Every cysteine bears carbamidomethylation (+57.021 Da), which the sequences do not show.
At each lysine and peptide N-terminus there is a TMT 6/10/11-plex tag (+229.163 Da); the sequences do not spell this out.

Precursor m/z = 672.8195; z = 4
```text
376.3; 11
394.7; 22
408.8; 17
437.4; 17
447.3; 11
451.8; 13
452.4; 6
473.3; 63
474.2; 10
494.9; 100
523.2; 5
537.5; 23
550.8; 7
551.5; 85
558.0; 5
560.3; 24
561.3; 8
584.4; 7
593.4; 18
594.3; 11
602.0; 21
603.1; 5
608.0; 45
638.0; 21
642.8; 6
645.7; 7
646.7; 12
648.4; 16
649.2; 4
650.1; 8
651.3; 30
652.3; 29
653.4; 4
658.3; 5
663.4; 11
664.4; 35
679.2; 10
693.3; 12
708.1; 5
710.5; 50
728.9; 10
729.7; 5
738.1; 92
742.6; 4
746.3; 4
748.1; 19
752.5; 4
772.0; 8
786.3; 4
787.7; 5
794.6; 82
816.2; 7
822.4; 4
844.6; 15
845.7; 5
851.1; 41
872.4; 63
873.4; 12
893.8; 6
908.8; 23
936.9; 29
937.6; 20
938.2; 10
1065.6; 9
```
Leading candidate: ECCHGDLLECADD(-18.01)RADLAK
How sure: toss-up
Competing matches: ECCHGDLLECAD(-18.01)DRADLAK (long shot)
The peaks do not settle the modification site.
Peak identities (best match): 376.3 is y1; 408.8 is b4^2; 437.4 is b5^2; 447.3 is y2; 451.8 is y6^2; 494.9 is b6^2; 551.5 is b7^2; 558.0 is y8^2; 560.3 is y3; 561.3 is y3 isotope; 593.4 is y9^2; 608.0 is b8^2; 648.4 is b14^3; 651.3 is a3; 658.3 is y4-NH3; 663.4 is b9-H2O^2; 679.2 is b3; 710.5 is b16^3; 738.1 is y11^2; 746.3 is y5; 748.1 is b17^3; 752.5 is b10^2; 794.6 is y12^2; 816.2 is b4; 851.1 is y13^2; 893.8 is b13^2; 908.8 is y14^2; 936.9 is y15^2

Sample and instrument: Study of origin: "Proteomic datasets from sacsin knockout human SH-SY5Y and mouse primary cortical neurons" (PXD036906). The sample was sourced from Mus musculus. Proteins were cut into peptides with trypsin. These are CID spectra. The fragment scans are low resolution (about ±0.5 m/z).